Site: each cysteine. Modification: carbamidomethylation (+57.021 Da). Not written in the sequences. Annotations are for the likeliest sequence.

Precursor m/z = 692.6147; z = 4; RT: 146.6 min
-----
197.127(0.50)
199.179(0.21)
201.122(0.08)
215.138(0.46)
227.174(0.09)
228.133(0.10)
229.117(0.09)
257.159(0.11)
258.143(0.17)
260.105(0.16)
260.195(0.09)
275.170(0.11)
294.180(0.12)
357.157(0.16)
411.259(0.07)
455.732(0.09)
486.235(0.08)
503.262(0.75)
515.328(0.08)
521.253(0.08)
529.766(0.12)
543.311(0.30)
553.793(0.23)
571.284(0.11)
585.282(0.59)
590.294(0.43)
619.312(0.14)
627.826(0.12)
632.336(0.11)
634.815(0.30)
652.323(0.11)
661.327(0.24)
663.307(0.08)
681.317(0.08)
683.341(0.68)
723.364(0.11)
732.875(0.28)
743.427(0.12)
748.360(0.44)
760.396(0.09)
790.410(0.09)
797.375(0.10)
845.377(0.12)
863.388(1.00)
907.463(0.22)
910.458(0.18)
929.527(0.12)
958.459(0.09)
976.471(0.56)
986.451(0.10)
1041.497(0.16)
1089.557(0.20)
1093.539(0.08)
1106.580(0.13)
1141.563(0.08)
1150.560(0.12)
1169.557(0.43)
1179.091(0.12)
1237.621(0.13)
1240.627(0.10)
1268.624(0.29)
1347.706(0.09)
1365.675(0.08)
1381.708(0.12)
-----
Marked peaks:
275.170  y2
503.262  y4
590.294  y5
661.327  y6
748.360  y7
863.388  y8
976.471  y9
1089.557  y10
1179.091  y21++
215.138  b2
411.259  b4
790.410  b14++
257.159  y2-H2O
258.143  y2-NH3
486.235  y4-NH3
845.377  y8-H2O
958.459  y9-H2O
197.127  b2-H2O
294.180  b3-H2O
199.179  int. LL-CO
201.122  int. EV-CO
227.174  int. LL
228.133  int. QV
229.117  int. EV
260.105  int. MQ
357.157  int. PMQ
Proposed peptide: LTPVPEEGREVLMQVLLDSASPMQK
Match confidence: 90%
PTMs: none
Theoretical neutral mass: 2766.4296 Da
Mass error: +0.0 ppm
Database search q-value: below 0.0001
Neutral mass: 2766.430 Da

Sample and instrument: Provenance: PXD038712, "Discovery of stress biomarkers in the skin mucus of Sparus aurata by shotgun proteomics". The material is from Sparus aurata. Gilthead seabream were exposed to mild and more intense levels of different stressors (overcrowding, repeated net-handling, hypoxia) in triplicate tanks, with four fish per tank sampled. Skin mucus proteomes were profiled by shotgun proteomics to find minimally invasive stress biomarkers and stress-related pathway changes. Sample details: material: skin mucus; treatment: hypoxia. Protease: trypsin. The measurements were made on Q Exactive.